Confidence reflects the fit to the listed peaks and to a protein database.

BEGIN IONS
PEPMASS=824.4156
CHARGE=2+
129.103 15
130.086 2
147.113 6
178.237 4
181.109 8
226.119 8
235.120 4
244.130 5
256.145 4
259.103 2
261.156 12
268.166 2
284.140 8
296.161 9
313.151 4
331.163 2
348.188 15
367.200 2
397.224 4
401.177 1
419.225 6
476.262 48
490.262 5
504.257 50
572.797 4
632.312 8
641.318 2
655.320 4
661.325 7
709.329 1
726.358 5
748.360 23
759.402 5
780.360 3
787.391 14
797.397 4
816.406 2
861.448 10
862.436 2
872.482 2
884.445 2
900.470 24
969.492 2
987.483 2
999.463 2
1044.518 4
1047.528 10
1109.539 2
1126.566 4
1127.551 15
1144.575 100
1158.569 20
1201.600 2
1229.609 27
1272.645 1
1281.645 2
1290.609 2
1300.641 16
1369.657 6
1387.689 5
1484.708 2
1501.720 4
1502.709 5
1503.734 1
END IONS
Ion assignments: 147.113 -> y1 +K, 261.156 -> y2 +N, 348.188 -> y3 +S, 419.225 -> y4 +A, 490.262 -> y5 +A, 661.325 -> y7 +GN, 748.360 -> y8 +S, 861.448 -> y9 +I, 1047.528 -> y10 +W, 1144.575 -> y11 +P, 572.797 -> y11++, 1281.645 -> y12 +H, 641.318 -> y12++, 296.161 -> b3 +(pyro)-QAL, 367.200 -> b4 +A, 504.257 -> b5 +H, 787.391 -> b7 +PW, 900.470 -> b8 +I, 1044.518 -> b10 +SG, 1158.569 -> b11 +N, 1229.609 -> b12 +A, 1300.641 -> b13 +A, 1387.689 -> b14 +S, 1501.720 -> b15 +N, 129.103 -> y1-H2O, 130.086 -> y1-NH3, 244.130 -> y2-NH3, 331.163 -> y3-NH3, 1126.566 -> y11-H2O, 1127.551 -> y11-NH3, 632.312 -> y12-H2O++, 969.492 -> b9-H2O, 1369.657 -> b14-H2O, 1484.708 -> b15-NH3, 268.166 -> a3, 476.262 -> a5, 872.482 -> a8, 1272.645 -> a13, 235.120 -> int. HP, 256.145 -> int. PW-CO, 259.103 -> int. SGN, 284.140 -> int. PW, 397.224 -> int. PWI, 655.320 -> int. PWISGN
Top hit: (pyro)-QALAHPWISGNAASNK (prob. 99%)
Modifications: cyclisation to pyroglutamate on the N-terminus
Chemical formula: C73H110N22O22
Theoretical neutral mass: 1646.8165 Da
Mass error: +0.1 ppm
Explained intensity: 89%
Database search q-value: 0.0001
Protein: Calcium/calmodulin-dependent protein kinase type 1-like (LOC113497208, A0A7E5VVY7)
Order not fixed by the main ion series: Q1-L3

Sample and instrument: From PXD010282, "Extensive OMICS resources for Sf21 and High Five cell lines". Species in the dataset: Spodoptera frugiperda and Trichoplusia ni. Peptides were generated by digestion with trypsin. The software merged each recognised isotope cluster into one peak at charge 1.